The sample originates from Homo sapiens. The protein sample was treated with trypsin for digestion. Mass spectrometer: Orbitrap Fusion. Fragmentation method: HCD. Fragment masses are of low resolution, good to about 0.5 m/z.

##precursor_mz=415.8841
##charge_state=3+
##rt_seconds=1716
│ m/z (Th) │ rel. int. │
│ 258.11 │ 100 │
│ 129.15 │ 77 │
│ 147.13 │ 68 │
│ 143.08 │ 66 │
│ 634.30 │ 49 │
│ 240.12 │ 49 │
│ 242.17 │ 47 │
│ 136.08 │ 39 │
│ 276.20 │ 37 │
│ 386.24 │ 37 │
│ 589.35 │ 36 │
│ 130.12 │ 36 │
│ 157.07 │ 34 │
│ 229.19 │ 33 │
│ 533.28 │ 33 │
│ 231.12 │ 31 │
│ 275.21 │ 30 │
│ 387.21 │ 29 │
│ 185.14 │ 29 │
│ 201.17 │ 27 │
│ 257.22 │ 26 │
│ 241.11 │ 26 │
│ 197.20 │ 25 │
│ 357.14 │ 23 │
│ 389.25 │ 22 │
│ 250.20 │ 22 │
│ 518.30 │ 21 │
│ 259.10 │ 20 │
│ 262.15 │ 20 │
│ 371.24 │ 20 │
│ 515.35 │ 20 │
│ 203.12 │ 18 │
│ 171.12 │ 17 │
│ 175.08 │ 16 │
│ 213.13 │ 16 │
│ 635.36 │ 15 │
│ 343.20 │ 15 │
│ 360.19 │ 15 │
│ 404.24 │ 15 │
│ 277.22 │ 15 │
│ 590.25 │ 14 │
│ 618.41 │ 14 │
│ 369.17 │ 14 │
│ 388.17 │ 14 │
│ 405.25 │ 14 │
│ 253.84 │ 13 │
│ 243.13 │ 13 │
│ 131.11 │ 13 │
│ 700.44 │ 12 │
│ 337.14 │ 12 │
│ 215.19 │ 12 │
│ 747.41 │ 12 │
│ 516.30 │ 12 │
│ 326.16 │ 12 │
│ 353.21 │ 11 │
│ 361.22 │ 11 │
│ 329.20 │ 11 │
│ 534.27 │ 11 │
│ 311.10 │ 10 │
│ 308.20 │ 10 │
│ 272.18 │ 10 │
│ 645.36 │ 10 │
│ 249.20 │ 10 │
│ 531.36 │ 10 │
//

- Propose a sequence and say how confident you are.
  1. AAVEQLTEEQK (0.99)

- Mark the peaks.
  129.15: y1-H2O | 143.08: b2 | 147.13: y1 | 242.17: b3 | 250.20: b5 2+ | 257.22: y2-H2O | 275.21: y2 | 343.20: a4 | 353.21: b4-H2O | 357.14: b7 2+ | 371.24: b4 | 404.24: y3 | 533.28: y4 | 534.27: y4 isotope | 634.30: y5 | 635.36: y5 isotope | 747.41: y6

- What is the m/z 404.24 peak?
  The peak at m/z 404.24 comes from y3, that is, the last 3 residues (EQK), charge 1+.

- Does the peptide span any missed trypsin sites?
  There are none.